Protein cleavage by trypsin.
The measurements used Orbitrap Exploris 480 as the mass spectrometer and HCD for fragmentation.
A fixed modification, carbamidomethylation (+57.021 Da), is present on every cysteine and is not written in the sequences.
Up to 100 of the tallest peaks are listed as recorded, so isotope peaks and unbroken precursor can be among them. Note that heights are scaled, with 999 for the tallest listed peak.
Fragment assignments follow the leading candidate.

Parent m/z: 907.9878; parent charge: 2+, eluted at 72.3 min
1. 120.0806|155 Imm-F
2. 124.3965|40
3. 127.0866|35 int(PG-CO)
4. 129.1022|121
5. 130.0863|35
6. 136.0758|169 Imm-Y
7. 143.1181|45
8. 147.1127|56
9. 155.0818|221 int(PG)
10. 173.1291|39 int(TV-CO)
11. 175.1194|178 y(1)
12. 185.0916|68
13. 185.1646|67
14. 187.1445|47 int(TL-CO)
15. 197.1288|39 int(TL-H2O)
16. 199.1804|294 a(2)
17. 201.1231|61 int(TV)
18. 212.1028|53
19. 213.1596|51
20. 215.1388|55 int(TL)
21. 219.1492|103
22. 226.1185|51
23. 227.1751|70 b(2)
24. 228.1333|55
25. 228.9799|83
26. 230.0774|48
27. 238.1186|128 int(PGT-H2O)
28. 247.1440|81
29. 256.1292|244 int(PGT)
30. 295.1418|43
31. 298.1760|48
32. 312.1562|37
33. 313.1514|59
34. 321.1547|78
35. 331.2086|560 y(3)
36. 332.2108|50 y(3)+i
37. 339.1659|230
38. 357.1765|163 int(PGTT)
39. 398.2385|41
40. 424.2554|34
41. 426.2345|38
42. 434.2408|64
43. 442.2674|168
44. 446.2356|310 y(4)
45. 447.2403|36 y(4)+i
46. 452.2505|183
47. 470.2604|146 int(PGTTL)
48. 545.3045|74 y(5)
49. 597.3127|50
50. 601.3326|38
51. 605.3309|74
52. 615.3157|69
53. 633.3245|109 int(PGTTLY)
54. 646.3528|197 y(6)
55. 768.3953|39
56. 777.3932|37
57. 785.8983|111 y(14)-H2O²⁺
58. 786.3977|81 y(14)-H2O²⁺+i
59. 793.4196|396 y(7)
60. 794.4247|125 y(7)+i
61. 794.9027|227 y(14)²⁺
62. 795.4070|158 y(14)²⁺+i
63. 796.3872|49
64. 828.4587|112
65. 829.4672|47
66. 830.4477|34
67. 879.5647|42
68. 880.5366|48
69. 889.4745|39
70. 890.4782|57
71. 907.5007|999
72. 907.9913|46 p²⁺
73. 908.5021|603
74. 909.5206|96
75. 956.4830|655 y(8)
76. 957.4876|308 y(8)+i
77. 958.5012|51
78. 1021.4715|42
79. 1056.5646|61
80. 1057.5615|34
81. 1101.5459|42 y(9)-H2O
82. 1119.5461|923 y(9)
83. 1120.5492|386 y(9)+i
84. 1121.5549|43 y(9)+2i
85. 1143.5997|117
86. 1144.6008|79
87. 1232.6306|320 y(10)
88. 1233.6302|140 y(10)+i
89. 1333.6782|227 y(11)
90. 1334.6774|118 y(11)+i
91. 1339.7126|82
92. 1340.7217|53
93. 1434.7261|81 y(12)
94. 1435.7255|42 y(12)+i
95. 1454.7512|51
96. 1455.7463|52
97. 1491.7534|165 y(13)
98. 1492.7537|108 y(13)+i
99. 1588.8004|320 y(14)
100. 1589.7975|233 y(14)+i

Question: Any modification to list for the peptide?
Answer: Yes. Modification list: deamidation on N13.

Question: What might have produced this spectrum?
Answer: LLPGTTLYYFTVN[+0.9840]GVR, 0.99

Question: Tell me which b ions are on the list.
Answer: b2.